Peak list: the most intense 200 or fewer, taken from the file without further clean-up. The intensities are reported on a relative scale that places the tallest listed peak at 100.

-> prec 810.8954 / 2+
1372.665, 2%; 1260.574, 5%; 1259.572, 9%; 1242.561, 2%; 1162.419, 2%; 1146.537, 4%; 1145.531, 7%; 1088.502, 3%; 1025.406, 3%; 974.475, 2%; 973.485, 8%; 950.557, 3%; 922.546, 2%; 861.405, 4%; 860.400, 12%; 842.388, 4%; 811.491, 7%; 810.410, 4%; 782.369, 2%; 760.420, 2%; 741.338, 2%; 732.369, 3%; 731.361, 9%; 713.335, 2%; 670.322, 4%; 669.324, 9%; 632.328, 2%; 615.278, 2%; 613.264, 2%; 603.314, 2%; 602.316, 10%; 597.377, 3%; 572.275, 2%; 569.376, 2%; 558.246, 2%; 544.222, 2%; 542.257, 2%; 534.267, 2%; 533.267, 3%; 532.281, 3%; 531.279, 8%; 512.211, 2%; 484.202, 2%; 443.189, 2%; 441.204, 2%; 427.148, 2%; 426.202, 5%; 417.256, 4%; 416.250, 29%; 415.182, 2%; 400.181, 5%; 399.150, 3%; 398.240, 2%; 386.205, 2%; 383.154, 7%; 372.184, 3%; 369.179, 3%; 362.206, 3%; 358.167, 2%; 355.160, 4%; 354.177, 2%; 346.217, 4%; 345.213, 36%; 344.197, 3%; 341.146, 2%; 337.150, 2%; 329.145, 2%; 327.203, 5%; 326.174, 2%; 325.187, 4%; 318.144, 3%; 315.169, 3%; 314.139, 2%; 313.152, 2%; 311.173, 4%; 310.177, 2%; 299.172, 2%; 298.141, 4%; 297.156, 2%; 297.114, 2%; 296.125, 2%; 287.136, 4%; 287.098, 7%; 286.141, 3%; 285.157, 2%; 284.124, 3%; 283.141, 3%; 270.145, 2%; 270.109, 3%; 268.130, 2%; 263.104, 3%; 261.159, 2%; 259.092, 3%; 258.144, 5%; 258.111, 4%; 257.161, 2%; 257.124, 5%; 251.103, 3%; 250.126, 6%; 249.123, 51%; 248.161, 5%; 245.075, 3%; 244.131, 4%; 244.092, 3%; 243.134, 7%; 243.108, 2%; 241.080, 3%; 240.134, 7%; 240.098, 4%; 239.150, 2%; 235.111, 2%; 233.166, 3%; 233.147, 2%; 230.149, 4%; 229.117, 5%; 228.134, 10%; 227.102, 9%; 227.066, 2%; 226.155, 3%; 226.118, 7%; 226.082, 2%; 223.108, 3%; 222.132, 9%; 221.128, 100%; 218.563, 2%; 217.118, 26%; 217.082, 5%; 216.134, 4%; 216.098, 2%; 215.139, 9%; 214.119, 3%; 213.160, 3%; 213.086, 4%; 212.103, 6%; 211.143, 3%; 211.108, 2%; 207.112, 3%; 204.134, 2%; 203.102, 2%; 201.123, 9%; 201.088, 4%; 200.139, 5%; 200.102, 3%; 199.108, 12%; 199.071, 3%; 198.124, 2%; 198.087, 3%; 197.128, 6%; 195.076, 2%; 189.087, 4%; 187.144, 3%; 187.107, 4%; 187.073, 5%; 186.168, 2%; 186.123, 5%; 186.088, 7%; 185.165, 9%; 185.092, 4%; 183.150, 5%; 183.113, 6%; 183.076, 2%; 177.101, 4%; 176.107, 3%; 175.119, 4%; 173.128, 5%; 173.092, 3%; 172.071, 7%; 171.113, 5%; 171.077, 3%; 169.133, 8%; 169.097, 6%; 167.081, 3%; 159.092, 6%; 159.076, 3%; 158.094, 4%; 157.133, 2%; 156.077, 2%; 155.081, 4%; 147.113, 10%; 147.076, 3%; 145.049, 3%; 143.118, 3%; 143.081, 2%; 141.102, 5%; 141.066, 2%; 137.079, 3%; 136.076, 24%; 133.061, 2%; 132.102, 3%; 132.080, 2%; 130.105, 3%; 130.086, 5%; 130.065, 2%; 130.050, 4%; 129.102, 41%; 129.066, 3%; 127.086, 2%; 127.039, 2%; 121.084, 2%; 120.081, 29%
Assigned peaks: 147.113 y1+ +K | 248.161 y2+ +T | 345.213 y3+ +P | 416.250 y4+ +A | 531.279 y5+ +D | 602.316 y6+ +A | 731.361 y7+ +E | 860.400 y8+ +E | 973.485 y9+ +I | 1088.502 y10+ +D | 1145.531 y11+ +G | 1259.572 y12+ +N | 1372.665 y13+ +I | 249.123 b2+ +TF | 362.206 b3+ +I | 533.267 b5+ +NG | 129.102 y1-H2O+ | 130.086 y1-NH3+ | 230.149 y2-H2O+ | 327.203 y3-H2O+ | 398.240 y4-H2O+ | 842.388 y8-H2O+ | 344.197 b3-H2O+ | 221.128 a2+ | 141.102 internal-AP-CO | 159.076 internal-AD-CO | 169.097 internal-AP | 171.113 internal-PT-CO | 172.071 internal-NG | 173.092 internal-EA-CO | 183.076 internal-EA-H2O | 187.073 internal-AD | 199.108 internal-PT | 200.139 internal-IN-CO | 201.088 internal-EA | 201.123 internal-DI-CO | 215.139 internal-IE-CO | 228.134 internal-IN | 229.117 internal-DI | 233.166 internal-FI-CO | 241.080 internal-EE-H2O | 243.134 internal-IE | 258.111 internal-ADA | 259.092 internal-EE | 261.159 internal-FI | 270.145 internal-APT | 284.124 internal-DAP | 285.157 internal-ING | 286.141 internal-GDI | 287.098 internal-NGD | 355.160 internal-ADAP | 400.181 internal-INGD | 415.182 internal-GDIE | 120.081 Imm-F | 121.084 Imm-F iso1 | 222.132 a2+ iso1 | 250.126 b2+ iso1 | 346.217 y3+ iso1 | 417.256 y4+ iso1 | 532.281 y5+ iso1 | 534.267 b5+ iso1 | 603.314 y6+ iso1 | 732.369 y7+ iso1 | 861.405 y8+ iso1 | 1146.537 y11+ iso1 | 1260.574 y12+ iso1
Interpretation: TFINGDIEEADAPTK (prob. 90%)
Elemental formula: C70H109N17O27
Calculated monoisotopic mass: 1619.7679 Da
Error: +5.2 ppm
Intensity explained: 56%
Backbone bonds with an ion: 13 of 14
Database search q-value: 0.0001
Measured neutral mass: 1619.776 Da
Termini: one end was not made by the enzyme
Residues the ladder does not order: T1-F2

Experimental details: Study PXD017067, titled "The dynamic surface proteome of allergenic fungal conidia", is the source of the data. Proteins were subjected to digestion with trypsin. The data come from Q Exactive.